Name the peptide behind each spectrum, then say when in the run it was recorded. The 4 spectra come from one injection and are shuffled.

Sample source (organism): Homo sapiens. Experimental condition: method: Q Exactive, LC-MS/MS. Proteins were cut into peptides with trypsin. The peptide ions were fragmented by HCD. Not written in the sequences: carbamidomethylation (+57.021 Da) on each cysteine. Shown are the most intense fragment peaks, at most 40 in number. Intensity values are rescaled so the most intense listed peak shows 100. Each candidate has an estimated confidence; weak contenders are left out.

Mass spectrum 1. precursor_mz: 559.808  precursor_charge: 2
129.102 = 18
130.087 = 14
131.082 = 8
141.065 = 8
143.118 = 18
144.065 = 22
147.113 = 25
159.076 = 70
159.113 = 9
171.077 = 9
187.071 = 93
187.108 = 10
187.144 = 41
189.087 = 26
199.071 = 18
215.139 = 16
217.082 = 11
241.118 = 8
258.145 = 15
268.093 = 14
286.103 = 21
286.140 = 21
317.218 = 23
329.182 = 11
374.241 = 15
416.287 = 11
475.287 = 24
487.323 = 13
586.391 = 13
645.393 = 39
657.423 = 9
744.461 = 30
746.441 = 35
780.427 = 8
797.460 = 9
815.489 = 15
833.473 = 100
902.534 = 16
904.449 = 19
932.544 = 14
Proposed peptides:
1. DAVSTGLTGAVK	confident, 99%
Fragment assignments: y1-H2O (129.102), y1-NH3 (130.087), y1 (147.113), a2 (159.076), int. VS-CO (159.113), int. ST-H2O (171.077), b2 (187.071), int. VS (187.108), int. LT-CO (187.144), int. ST (189.087), int. LT (215.139), a3 (258.145), b3 (286.140), y3 (317.218), int. GLTG (329.182), y4 (374.241), y5 (475.287), y7 (645.393), y8 (746.441), y9 (833.473), y10 (932.544)
Recorded at 32.3 min

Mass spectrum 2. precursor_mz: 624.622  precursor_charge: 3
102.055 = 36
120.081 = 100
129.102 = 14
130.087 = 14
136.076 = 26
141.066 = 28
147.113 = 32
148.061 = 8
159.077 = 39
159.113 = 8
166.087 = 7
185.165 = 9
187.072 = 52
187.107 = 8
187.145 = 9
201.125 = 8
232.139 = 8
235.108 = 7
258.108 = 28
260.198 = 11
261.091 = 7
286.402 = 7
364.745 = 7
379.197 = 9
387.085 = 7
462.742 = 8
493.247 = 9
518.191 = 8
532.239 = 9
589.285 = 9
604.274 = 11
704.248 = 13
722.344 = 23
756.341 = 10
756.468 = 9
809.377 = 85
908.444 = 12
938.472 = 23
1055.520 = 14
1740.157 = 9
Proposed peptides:
1. GEAGEMELFVSTQNTMK	confident, 99%
Fragment assignments: imm E (102.055), imm F (120.081), y1-H2O (129.102), y1-NH3 (130.087), y1 (147.113), a2 (159.077), int. VS-CO (159.113), b2 (187.072), int. VS (187.107), b3 (258.108), int. EM (261.091), y3 (379.197), y4 (493.247), y5-NH3 (604.274), b7 (704.248), y6 (722.344), y7 (809.377), y8 (908.444), y9 (1055.520)
Recorded at 131.9 min

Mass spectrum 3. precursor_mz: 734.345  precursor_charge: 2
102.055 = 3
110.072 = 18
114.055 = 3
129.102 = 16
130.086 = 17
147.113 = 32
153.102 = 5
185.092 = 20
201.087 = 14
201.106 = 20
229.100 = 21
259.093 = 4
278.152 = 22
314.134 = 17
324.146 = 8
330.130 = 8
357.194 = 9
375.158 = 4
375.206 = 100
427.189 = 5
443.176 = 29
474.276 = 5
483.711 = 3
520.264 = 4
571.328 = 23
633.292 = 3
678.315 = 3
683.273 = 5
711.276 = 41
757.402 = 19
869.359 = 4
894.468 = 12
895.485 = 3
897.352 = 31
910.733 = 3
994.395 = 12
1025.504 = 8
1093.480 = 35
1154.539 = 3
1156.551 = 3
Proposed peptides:
1. (+42.01)-AAEEMHWPVPMK	confident, 99%
Fragment assignments: imm E (102.055), imm H (110.072), b1 (114.055), y1-H2O (129.102), y1-NH3 (130.086), y1 (147.113), b2 (185.092), int. AE (201.087), int. PM-CO (201.106), int. PM (229.100), int. EE (259.093), y2 (278.152), b3 (314.134), int. HW (324.146), int. AEE (330.130), y3-H2O (357.194), y3 (375.206), b4 (443.176), y4 (474.276), int. HWPV (520.264), y5 (571.328), y10-H2O++ (633.292), b6 (711.276), y6 (757.402), a7 (869.359), y7 (894.468), b7 (897.352), b8 (994.395), y8 (1025.504), b9 (1093.480), y9 (1154.539)
Recorded at 136.0 min

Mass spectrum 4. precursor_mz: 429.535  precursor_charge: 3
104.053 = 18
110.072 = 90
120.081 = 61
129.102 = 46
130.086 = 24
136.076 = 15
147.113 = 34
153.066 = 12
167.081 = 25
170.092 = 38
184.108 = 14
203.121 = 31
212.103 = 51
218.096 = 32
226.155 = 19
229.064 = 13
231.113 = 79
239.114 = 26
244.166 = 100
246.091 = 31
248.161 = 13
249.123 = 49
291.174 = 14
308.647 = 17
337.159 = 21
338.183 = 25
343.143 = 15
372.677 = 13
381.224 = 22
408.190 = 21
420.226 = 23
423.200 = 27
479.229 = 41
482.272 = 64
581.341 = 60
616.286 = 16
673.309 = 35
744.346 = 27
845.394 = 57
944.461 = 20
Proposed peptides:
1. PNMVTAGHACTK	probable, 90%
Fragment assignments: imm M (104.053), imm H (110.072), y1-H2O (129.102), y1-NH3 (130.086), y1 (147.113), a2 (184.108), b2 (212.103), int. NM-CO (218.096), y4-H2O++ (231.113), int. NM (246.091), y2 (248.161), y5++ (308.647), y6++ (337.159), b3 (343.143), y7++ (372.677), y3 (408.190), y8++ (423.200), y4 (479.229), y5 (616.286), y6 (673.309), y7 (744.346), y8 (845.394), y9 (944.461)
Recorded at 6.2 min